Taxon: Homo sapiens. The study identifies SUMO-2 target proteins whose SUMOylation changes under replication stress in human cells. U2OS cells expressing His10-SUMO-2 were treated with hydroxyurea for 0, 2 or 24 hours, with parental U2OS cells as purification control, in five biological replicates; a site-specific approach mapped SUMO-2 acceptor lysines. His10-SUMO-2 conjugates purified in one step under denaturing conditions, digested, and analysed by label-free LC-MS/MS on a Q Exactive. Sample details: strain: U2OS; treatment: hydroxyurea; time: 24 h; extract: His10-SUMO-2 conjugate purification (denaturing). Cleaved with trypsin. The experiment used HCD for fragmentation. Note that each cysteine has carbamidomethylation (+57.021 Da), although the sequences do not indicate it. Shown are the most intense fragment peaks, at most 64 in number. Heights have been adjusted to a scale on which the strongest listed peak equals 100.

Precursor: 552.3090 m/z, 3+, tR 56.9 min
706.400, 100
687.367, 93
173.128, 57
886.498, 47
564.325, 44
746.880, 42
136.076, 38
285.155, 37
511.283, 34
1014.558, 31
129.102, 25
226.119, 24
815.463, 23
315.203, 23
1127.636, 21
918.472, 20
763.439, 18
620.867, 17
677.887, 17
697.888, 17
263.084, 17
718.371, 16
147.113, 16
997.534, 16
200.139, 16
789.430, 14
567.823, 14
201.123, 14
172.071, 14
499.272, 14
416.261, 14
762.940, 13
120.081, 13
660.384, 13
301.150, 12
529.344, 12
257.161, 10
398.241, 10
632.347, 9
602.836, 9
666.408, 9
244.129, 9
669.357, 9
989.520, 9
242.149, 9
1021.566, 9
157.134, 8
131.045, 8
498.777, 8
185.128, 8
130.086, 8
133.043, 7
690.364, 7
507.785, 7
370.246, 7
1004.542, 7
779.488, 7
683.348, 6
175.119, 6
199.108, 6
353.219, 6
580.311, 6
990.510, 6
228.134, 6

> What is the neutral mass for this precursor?
Using (m/z − 1.00728) × 3, the mass is 1653.905 Da.

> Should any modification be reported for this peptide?
Yes, as follows: carbamylation on the N-terminus.

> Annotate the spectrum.
y1 +K = 147.11; y3 +PA = 315.20; y7 = 687.37; y8 +K = 815.46; y9 +A = 886.50; y10 +Q = 1014.56; y10++ = 507.79; y11 +L = 1127.64; y11++ = 564.33; y12++ +I = 620.87; y13++ +N = 677.89; y14++ +G = 706.40; y15++ +L = 762.94; b1 +[Carbamyl]-S = 131.05; b2 +L = 244.13; b3 +G = 301.15; y1-H2O = 129.10; y1-NH3 = 130.09; y2-H2O = 200.14; y2-NH3 = 201.12; y7-H2O = 669.36; y10-NH3 = 997.53; y10-H2O++ = 498.78; y10-NH3++ = 499.27; y14-NH3++ = 697.89; b2-H2O = 226.12; internal-GN = 172.07; internal-PT = 199.11; internal-NI = 228.13; internal-LQ = 242.15; internal-LGN = 285.16; internal-LGNI = 398.24; y15++ 13C = 763.44

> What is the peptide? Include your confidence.
[Carbamyl]-SLGNILQAKPTSSPAK, 99%

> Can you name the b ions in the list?
b1, b2 and b3.

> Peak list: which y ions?
y1, y3, y7, y8, y9, y10, y11, y12, y13, y14 and y15.

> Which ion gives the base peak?
mz=706.400; ion=y14++; description=the last 14 residues (GNILQAKPTSSPAK), charge 2+